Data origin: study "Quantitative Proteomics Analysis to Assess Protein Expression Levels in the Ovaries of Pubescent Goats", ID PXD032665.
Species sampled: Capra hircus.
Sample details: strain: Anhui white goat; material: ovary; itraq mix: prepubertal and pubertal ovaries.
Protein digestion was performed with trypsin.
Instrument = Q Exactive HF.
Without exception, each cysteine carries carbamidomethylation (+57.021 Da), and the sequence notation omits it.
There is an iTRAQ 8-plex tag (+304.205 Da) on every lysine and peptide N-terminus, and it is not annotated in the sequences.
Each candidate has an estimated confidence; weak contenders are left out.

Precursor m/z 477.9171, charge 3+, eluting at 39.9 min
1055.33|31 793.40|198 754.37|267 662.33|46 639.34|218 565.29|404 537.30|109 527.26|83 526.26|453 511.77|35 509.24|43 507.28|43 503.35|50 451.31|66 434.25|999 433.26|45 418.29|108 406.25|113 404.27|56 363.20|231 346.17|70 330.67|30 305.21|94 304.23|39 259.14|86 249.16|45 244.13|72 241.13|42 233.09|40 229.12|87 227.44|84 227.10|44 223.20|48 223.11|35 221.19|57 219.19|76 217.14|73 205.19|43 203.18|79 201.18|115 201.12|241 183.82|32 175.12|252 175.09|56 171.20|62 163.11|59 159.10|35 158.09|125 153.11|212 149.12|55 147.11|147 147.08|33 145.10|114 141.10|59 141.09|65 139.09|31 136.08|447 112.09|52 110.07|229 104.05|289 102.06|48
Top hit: EMIDIYSTR - 99%
Modified residues: only the fixed ones
Calculated mass: 1430.7382 Da
Precursor mass error: -6.1 ppm
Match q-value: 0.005
Stretches of unproven order: S7-T8
Matched peaks: 102.06: imm E; 104.05: imm M; 112.09: imm R-NH3; 136.08: imm Y; 158.09: y1-NH3; 175.12: y1; 201.12: int(ID-CO); 229.12: int(ID); 259.14: y2-NH3; 305.21: whole tag; 346.17: y3-NH3; 363.20: y3; 406.25: a1; 434.25: b1; 509.24: y4-NH3; 526.26: y4; 537.30: a2; 565.29: b2; 639.34: y5; 754.37: y6; 793.40: b4